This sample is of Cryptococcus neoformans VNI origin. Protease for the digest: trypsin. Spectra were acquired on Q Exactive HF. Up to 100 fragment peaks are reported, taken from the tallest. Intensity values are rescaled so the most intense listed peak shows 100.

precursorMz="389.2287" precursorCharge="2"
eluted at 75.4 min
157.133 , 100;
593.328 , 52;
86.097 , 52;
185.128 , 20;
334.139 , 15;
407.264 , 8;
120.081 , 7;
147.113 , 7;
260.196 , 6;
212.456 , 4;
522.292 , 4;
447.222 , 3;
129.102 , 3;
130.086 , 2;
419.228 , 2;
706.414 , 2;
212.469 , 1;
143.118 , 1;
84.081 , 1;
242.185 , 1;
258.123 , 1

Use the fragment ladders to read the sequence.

For precursor m/z 389.2287 and charge 2+: neutral mass 776.443 Da.

y series read C-terminus first; origin at water plus a proton (19.018):
y1 147.113: +128.095 = K
y2 260.196: +113.083 = L/I
y3 407.264: +147.068 = F
y4 522.292: +115.028 = D
y5 593.328: +71.036 = A
y6 706.414: +113.086 = L/I
Delta (MH+ - last y): 71.04 = A

Match = AIADFLK, mass (calc.) = 776.443 Da. The mass differences alone cannot distinguish L from I.

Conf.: 99%
Peak annotations: imm. K-NH3 84.081, imm. L/I 86.097, imm. F 120.081, y1-H2O 129.102, y1-NH3 130.086, y1 147.113, a2 157.133, b2 185.128, y2-H2O 242.185, y2 260.196, internal ADF 334.139, y3 407.264, internal IADF 447.222, y4 522.292, y5 593.328, y6 706.414